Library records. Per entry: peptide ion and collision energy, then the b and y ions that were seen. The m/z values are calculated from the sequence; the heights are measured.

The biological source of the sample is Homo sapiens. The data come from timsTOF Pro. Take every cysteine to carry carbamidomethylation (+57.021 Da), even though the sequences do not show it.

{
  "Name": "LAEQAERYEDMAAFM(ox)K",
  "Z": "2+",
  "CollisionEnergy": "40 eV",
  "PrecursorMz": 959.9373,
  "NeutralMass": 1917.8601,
  "peaks": [[441.2166,95,"y3"],[442.2296,41,"b4"],[512.2537,91,"y4"],[513.2667,100,"b5"],[583.2908,64,"y5"],[714.3314,62,"y6"],[829.3583,30,"y7"],[961.4738,59,"b8"],[1090.5164,36,"b9"],[1205.5433,40,"b10"]]
}

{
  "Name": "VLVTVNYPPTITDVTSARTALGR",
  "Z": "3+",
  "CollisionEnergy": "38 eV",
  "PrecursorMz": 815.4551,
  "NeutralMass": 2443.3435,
  "peaks": [[517.3093,20,"y5"],[624.3387,100,"y12(2+)"],[673.4104,37,"y6"],[731.4046,23,"y14(2+)"],[744.4475,23,"y7"],[909.9891,49,"y17(2+)"],[1016.5447,35,"y19(2+)"],[1050.5704,36,"b20(2+)"]]
}

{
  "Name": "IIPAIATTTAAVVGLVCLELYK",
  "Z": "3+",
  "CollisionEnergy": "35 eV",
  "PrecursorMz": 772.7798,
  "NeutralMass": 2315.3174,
  "peaks": [[462.7466,67,"y7(2+)"],[519.2886,100,"y8(2+)"],[552.3028,54,"y4"],[597.3336,70,"y10(2+)"],[665.3868,7,"y5"],[825.4175,31,"y6"],[924.4859,51,"y7"],[1045.5819,14,"y20(2+)"],[1094.5914,59,"y9"],[1193.6599,42,"y10"],[1292.7283,30,"y11"]]
}

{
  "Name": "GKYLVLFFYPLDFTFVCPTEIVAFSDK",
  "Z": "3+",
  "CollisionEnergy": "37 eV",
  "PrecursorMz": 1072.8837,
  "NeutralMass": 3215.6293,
  "peaks": [[462.2711,28,"b4"],[567.2773,92,"y5"],[674.4236,100,"b6"],[821.4920,9,"b7"],[1131.6238,26,"b9"]]
}

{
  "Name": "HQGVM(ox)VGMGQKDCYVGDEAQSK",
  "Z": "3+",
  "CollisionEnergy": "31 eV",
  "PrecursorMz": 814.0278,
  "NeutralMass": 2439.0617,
  "peaks": [[266.1248,38,"b2"],[323.1462,100,"b3"],[422.2146,60,"b4"],[433.2405,51,"y4"],[562.2831,49,"y5"],[569.2501,50,"b5"],[668.3185,34,"b6"],[677.3101,51,"y6"],[722.8101,60,"b13(2+)"],[725.3399,40,"b7"],[734.3315,59,"y7"],[804.3418,82,"b14(2+)"],[833.4000,55,"y8"],[853.8760,72,"b15(2+)"],[996.4633,59,"y9"],[1004.4215,95,"b18(2+)"],[1009.9344,57,"y18(2+)"],[1059.4686,49,"y19(2+)"],[1087.9794,43,"y20(2+)"],[1152.0087,30,"y21(2+)"]]
}

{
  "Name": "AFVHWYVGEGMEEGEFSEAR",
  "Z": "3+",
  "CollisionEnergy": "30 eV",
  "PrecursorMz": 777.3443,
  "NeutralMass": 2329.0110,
  "peaks": [[219.1128,30,"b2"],[246.1561,12,"y2"],[305.1532,34,"y5(2+)"],[318.1812,20,"b3"],[375.1987,30,"y3"],[398.1852,22,"y7(2+)"],[455.2401,23,"b4"],[462.2307,92,"y4"],[462.7065,30,"y8(2+)"],[480.7400,21,"b8(2+)"],[527.2278,25,"y9(2+)"],[545.2612,4,"b9(2+)"],[573.7720,48,"b10(2+)"],[592.7480,24,"y10(2+)"],[609.2991,71,"y5"],[621.2588,26,"y11(2+)"],[639.2922,40,"b11(2+)"],[641.3195,18,"b5"],[685.7801,24,"y12(2+)"],[703.8135,22,"b12(2+)"],[714.2908,39,"y13(2+)"],[738.3417,25,"y6"],[763.8250,29,"y14(2+)"],[768.3348,13,"b13(2+)"],[795.3632,100,"y7"],[796.8456,22,"b14(2+)"],[804.3828,33,"b6"],[845.3567,16,"y15(2+)"],[861.3669,40,"b15(2+)"],[903.4512,14,"b7"],[924.4058,56,"y8"],[934.9011,9,"b16(2+)"],[960.4727,8,"b8"],[978.4171,28,"b17(2+)"],[1042.9384,15,"b18(2+)"],[1053.4484,49,"y9"],[1056.4600,5,"y18(2+)"],[1089.5153,15,"b9"],[1146.5367,15,"b10"],[1184.4888,8,"y10"],[1241.5103,26,"y11"],[1277.5771,5,"b11"],[1406.6198,10,"b12"]]
}

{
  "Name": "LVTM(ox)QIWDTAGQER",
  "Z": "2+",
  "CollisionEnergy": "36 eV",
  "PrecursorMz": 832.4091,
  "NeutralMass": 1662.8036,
  "peaks": [[304.1616,65,"y2"],[314.2074,44,"b3"],[432.2201,27,"y3"],[461.2428,47,"b4"],[489.2416,62,"y4"],[560.2787,56,"y5"],[589.3014,37,"b5"],[661.3264,24,"y6"],[702.3855,66,"b6"],[776.3533,94,"y7"],[888.4648,55,"b7"],[962.4326,41,"y8"],[1003.4918,21,"b8"],[1075.5167,26,"y9"],[1104.5394,29,"b9"],[1175.5765,15,"b10"],[1203.5753,100,"y10"],[1360.6566,37,"b12"]]
}

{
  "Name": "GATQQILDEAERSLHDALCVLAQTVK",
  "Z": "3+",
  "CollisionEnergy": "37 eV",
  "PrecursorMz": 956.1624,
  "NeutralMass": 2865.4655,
  "peaks": [[599.3148,76,"b6"],[659.4086,49,"y6"],[758.4771,17,"y7"],[918.4478,100,"b17(2+)"],[918.5077,7,"y8"],[956.4684,97,"b9"],[1020.5308,55,"y18(2+)"],[1134.5863,70,"y20(2+)"],[1255.1576,40,"y22(2+)"]]
}

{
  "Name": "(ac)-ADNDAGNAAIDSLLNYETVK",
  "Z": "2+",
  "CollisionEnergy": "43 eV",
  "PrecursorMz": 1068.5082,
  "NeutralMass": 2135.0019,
  "peaks": [[347.2289,100,"y3"],[476.2715,26,"y4"],[866.4618,40,"y7"],[955.4116,44,"b10"],[1070.4385,28,"b11"],[1383.6387,27,"b14"]]
}

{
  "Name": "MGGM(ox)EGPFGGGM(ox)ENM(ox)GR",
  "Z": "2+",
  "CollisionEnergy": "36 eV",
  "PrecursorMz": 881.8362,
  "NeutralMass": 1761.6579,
  "peaks": [[232.1404,71,"y2"],[246.0907,27,"b3"],[379.1758,35,"y3"],[493.2188,58,"y4"],[522.1687,40,"b5"],[579.1901,68,"b6"],[622.2614,41,"y5"],[769.2968,11,"y6"],[823.3113,57,"b8"],[826.3182,42,"y7"],[880.3328,33,"b9"],[883.3397,100,"y8"],[937.3542,43,"b10"],[940.3611,16,"y9"],[1184.4823,14,"y11"],[1241.5038,62,"y12"],[1370.5464,25,"y13"]]
}